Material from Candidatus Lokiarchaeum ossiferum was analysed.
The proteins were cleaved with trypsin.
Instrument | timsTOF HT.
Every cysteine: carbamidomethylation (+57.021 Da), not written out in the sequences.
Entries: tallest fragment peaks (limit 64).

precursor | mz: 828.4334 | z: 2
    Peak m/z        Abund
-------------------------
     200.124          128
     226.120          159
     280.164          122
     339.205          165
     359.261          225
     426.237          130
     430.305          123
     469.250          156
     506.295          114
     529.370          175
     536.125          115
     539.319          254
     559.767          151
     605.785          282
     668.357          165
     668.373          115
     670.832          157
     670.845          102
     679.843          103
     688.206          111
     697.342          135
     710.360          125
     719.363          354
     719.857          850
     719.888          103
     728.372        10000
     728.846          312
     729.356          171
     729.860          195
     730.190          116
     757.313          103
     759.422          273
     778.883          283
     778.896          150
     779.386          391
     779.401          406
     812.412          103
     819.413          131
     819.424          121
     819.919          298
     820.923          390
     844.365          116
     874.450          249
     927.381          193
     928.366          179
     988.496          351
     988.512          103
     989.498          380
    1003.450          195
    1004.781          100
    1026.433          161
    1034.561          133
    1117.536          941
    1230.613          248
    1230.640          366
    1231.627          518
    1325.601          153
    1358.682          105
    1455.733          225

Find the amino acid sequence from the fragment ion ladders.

The precursor ion at m/z 828.4334 carries charge 2+, so its neutral mass is 1654.852 Da.

Stepping through the y ions from the C-terminus, beginning from water plus a proton (19.018):
y 359.261: +340.243 = unidentified residues
y 430.305: +71.044 = A
y 529.370: +99.065 = V
y 759.422: +230.052 = tentatively D + D
y 874.450: +115.028 = D
y 988.496: +114.046 = N
y 1117.536: +129.040 = E
y 1230.613: +113.077 = L/I
y 1358.682: +128.069 = Q
y 1455.733: +97.051 = P
Mass difference, last y ion to MH+: 200.13 = a gap that fits L/I + S, or T + V (order open)

The b series is read from the N-terminus and starts from a proton (1.007):
b 426.237: +425.230 = unidentified residues
b 539.319: +113.082 = L/I
b 668.357: +129.038 = E

Putting the steps together: [gap 200.13]PQLEND[gap 230.052]VA[gap 340.243]. This is not a full sequence. L = Leu or Ile.

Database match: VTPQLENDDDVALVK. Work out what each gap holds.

- VT: calculated 200.116, observed 200.13
- DD: calculated 230.054, observed 230.052
- LVK: calculated 340.247, observed 340.243
Its calculated mass is 1654.841 Da, and the precursor gives 1654.852.

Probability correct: 0.99
Matched peaks:
- y13²⁺, 728.37
- y10, 1117.54
- y13-NH3²⁺, 719.86
- y9 iso1, 989.50
- y13-H2O²⁺, 719.36
- y9, 988.50
- parent-NH3²⁺, 819.92
- y7, 759.42
- b5, 539.32
- y8, 874.45
- y11, 1230.61
- y3, 359.26
- y13, 1455.73
- y5, 529.37
- int(PQL), 339.21
- b6, 668.36
- int(PQ), 226.12
- y12-H2O²⁺, 670.83
- y14²⁺, 778.90
- b4, 426.24
- y4, 430.31
- b3-H2O, 280.16
- parent-H2O²⁺, 819.42
- y12, 1358.68
- y12²⁺, 679.84